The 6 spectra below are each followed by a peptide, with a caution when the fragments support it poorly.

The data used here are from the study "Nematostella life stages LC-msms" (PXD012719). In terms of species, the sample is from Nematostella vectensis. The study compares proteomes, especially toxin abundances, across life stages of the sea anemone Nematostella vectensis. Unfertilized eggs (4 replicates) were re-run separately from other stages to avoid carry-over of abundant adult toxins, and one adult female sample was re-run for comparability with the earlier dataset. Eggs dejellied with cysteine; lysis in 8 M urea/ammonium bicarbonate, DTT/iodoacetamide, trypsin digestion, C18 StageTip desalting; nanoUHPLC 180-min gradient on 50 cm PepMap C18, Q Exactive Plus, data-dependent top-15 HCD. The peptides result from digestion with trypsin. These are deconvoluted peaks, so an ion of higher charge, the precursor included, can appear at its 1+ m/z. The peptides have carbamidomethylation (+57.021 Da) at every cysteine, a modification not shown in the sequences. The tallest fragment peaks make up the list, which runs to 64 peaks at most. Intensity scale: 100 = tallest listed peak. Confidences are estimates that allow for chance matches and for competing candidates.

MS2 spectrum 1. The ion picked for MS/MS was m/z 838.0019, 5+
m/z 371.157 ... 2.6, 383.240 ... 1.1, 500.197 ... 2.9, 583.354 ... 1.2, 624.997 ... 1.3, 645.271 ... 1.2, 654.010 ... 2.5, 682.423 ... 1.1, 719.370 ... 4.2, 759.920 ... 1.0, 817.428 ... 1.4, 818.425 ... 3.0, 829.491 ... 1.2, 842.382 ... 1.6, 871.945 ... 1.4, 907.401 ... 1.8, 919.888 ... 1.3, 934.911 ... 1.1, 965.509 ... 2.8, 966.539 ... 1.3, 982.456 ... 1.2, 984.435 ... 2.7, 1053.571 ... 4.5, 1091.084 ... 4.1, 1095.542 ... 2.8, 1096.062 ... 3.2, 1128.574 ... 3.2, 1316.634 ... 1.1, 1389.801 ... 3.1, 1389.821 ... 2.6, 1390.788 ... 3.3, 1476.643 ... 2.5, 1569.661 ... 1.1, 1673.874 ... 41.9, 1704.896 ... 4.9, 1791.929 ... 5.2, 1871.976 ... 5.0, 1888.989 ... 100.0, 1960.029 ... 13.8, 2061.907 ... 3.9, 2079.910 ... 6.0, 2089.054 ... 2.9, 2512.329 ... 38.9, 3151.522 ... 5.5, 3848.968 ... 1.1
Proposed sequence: LETDEGITEAHEASAQEGQTEAPSADEPVNLHFVSIVHK, 0.90
Formula: C179H277N49O67; Mass error: -1.0 ppm; Backbone bonds with an ion: 17 of 38
Peak assignments:
- 371.157: internal-PSAD
- 383.240: y3+
- 500.197: internal-PSADE
- 583.354: y5+
- 645.271: b6+
- 654.010: y18+++
- 682.423: y6+
- 759.920: y13++
- 817.428: y14++
- 829.491: y7+
- 934.911: b18++
- 966.539: y8+
- 1095.542: y20++
- 1316.634: y24++
- 1389.801: y12+
- 1704.896: y15+
- 1791.929: y16+
- 1871.976: y17-NH3+
- 1888.989: y17+
- 1960.029: y18+
- 2079.910: b20-H2O+
- 2089.054: y19+

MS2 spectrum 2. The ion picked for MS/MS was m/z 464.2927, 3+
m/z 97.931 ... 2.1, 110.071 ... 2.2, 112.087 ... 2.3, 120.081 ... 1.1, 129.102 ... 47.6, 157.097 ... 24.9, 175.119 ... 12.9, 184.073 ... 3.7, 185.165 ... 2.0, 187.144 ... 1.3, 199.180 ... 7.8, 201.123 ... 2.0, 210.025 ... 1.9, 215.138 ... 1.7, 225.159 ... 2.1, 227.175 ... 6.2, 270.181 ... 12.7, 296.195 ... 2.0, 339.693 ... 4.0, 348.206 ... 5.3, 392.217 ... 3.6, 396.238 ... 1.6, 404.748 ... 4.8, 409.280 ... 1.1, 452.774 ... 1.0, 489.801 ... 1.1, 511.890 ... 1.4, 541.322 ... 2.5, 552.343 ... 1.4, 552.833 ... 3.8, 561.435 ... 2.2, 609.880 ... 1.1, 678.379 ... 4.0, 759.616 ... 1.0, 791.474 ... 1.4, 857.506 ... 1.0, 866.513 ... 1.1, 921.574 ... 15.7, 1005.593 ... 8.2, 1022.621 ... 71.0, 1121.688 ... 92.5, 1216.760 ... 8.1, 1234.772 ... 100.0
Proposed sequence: no peptide assigned

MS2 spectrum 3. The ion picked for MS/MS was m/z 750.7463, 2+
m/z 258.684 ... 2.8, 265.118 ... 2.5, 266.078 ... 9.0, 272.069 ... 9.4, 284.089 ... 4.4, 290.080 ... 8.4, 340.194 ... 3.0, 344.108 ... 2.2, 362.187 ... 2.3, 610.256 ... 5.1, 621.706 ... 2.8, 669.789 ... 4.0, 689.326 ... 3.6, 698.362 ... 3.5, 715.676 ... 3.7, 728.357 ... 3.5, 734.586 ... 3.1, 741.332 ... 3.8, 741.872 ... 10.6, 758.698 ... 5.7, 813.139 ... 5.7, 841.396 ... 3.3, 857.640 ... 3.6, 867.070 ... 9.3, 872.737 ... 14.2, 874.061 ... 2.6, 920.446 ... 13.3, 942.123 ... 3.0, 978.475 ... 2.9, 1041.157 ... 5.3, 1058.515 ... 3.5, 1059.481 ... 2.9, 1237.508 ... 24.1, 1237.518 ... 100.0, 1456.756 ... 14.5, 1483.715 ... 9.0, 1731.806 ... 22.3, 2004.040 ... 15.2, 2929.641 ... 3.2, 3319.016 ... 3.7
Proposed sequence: unknown

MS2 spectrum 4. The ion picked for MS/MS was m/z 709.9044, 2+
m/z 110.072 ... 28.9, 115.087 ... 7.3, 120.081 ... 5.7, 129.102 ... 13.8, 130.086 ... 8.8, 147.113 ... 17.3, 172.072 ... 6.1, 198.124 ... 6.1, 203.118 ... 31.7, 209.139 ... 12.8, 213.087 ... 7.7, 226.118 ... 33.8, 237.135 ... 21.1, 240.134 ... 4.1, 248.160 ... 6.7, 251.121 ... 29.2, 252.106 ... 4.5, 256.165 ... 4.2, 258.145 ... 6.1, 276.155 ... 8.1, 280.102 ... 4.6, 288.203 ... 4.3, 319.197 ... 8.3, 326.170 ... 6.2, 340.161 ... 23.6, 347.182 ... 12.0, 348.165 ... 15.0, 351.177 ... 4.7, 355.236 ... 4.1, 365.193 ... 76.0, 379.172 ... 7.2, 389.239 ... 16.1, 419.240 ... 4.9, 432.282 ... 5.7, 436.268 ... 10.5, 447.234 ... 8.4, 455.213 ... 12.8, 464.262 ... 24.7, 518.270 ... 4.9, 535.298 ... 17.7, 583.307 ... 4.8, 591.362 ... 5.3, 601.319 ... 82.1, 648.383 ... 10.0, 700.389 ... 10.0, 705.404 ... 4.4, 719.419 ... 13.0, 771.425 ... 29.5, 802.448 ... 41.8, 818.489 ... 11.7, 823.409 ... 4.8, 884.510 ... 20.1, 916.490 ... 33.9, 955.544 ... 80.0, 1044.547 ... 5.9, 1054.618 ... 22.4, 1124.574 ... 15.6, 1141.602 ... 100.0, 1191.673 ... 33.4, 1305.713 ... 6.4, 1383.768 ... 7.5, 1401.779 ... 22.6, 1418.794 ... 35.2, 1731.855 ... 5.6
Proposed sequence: unidentified

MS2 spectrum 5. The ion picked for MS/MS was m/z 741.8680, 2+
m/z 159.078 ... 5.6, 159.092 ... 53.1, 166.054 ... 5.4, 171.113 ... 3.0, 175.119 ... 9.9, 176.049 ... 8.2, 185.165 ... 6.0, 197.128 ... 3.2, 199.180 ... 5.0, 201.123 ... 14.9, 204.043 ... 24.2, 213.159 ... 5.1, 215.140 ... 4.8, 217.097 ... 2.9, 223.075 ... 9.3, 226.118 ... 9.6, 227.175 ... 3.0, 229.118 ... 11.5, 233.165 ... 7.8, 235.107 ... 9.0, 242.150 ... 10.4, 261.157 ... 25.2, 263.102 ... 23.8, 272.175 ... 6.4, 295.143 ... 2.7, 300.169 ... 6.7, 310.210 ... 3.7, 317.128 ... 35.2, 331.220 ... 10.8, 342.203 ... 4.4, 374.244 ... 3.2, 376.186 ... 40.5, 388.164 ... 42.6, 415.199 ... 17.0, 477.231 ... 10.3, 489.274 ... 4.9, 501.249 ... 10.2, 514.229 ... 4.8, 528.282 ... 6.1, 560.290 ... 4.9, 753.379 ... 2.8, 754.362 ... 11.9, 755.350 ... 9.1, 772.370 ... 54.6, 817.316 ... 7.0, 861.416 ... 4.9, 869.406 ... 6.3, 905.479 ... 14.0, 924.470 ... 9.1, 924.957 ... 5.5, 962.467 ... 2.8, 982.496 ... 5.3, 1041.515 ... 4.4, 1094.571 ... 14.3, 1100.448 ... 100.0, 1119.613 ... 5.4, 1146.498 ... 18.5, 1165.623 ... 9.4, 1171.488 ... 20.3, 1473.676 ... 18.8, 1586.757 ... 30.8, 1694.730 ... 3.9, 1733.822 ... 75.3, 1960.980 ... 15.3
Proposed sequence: not identified

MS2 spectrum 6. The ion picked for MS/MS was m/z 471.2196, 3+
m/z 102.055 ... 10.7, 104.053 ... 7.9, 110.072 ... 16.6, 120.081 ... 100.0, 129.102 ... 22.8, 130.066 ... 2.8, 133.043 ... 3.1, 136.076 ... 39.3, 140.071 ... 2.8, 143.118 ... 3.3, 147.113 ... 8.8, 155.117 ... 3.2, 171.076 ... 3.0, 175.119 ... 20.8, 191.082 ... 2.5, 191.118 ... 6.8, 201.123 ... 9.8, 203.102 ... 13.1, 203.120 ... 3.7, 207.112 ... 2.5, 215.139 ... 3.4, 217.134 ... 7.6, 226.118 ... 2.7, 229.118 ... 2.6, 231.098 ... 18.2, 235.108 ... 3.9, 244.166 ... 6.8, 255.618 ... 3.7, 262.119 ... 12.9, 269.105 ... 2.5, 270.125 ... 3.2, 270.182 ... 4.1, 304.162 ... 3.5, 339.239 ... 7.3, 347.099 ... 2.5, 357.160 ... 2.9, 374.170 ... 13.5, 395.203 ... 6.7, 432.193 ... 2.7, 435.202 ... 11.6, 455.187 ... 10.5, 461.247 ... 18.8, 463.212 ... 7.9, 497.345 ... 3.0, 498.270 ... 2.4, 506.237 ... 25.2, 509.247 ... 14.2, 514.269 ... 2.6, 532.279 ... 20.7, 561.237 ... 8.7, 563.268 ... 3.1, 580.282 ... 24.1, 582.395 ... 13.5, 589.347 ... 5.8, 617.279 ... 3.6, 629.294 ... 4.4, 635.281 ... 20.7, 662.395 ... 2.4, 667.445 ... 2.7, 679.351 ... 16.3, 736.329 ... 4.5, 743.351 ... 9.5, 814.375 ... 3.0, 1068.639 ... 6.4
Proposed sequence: no reliable match